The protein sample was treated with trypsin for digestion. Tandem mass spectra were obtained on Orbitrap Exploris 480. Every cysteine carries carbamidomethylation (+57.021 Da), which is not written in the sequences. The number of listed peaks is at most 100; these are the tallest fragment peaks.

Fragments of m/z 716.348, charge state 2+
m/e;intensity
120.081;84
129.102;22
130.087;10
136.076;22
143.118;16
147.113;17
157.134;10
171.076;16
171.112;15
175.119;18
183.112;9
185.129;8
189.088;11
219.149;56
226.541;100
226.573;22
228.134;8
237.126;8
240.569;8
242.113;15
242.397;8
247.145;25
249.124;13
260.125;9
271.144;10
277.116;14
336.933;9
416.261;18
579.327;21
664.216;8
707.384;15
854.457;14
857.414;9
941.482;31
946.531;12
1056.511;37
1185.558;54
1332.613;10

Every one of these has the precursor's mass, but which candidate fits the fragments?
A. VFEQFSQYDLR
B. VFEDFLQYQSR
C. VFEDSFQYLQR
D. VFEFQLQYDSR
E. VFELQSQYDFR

The answer is VFEDSFQYLQR, option C.

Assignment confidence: 0.99
Annotation:
175.119: y1
416.261: y3
579.327: y4
707.384: y5
854.457: y6
941.482: y7
1056.511: y8
1185.558: y9
1332.613: y10
247.145: b2
219.149: a2
249.124: int. FE-CO
277.116: int. FE
120.081: immonium F
136.076: immonium Y